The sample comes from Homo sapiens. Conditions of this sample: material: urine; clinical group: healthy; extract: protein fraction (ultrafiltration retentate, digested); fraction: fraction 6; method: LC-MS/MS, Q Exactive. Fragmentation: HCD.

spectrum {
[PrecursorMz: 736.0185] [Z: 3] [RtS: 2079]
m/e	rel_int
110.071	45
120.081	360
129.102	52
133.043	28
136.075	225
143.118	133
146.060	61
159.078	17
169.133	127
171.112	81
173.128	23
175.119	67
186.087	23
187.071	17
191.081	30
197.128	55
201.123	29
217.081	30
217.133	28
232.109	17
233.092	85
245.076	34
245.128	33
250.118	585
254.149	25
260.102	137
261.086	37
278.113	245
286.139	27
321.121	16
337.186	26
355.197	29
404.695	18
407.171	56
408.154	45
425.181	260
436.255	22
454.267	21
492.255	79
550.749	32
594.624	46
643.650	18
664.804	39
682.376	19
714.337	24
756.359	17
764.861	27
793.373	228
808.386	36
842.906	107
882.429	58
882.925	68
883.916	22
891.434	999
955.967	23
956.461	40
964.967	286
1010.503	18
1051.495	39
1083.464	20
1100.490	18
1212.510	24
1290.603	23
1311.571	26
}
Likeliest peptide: NYFPVGTVVEYEC(+57.02)RPGYR 0.99
Modified residues: carbamidomethylation on C13 | Mass error: +1.1 ppm | Intensity explained: 85% | Neutral mass: 2205.034 Da | Order taken from the database: N1-Y2, V9-E10, Y11-E12, C13-R14, P15-Y17
Fragment matches:
891.434  y15(2+)
250.118  a2
120.081  F immonium
964.967  y16(2+)
425.181  b3
278.113  b2
793.373  y13(2+)
136.075  Y immonium
260.102  b2-18
169.133  PV-28 internal
842.906  y14(2+)
492.255  y4
882.925  y15-17(2+)
175.119  y1
882.429  y15-18(2+)
407.171  b3-18
197.128  PV internal
594.624  y15(3+)
408.154  b3-17
956.461  y16-17(2+)
664.804  y10(2+)
261.086  b2-17
808.386  y6
245.128  FP internal
550.749  y8(2+)
201.123  TV internal
355.197  PVGT internal
217.133  FP-28 internal
133.043  C(cam) immonium
764.861  y12(2+)
1311.571  y10-17
254.149  PVG internal
1212.510  y9-17
714.337  y11(2+)
173.128  TV-28 internal
955.967  y16-18(2+)
454.267  PVGTV internal
1083.464  y8-17
404.695  y6(2+)
643.650  y16(3+)
1100.490  y8
159.078  GT internal